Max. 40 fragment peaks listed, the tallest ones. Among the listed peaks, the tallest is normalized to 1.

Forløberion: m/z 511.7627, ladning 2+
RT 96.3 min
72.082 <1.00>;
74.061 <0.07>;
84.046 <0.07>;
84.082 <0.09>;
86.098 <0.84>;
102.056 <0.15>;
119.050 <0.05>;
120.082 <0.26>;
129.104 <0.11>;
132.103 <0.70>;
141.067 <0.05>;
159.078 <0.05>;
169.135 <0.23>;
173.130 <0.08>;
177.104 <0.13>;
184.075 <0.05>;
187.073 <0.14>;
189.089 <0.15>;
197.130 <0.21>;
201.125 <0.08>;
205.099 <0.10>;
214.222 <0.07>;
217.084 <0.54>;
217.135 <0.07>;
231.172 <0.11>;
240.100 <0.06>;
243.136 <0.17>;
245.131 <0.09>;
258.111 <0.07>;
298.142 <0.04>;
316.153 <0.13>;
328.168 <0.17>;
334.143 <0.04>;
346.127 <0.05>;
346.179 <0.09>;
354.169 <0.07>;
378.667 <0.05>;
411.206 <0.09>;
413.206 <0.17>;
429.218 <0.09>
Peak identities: 132.10 (y1+), 231.17 (y2+), 217.08 (b2+), 346.13 (b3+), 189.09 (a2+), 173.13 (internal-TV-CO), 201.13 (internal-TV), 217.14 (internal-PF-CO), 245.13 (internal-PF), 328.17 (internal-PFT-H2O), 346.18 (internal-PFT), 72.08 (immonium V), 74.06 (immonium T), 84.05 (immonium E-H2O), 86.10 (immonium L/I), 102.06 (immonium E), 120.08 (immonium F)
Best hit: SEEPFTTVL
Confidence in the match: 80%
Other possibilities: something else - 20%
Precursor neutral mass: 1021.511 Da

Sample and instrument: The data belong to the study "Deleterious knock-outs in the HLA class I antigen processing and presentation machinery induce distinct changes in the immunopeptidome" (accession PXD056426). Sample organism: Homo sapiens. Recorded for this sample: strain: HAP1; material: cultured cells; extract: HLA class I immunopeptides (W6/32 immunoprecipitation). These peptides were analyzed without prior protease digestion. MS2 spectra: HCD, acquired on Q Exactive HF.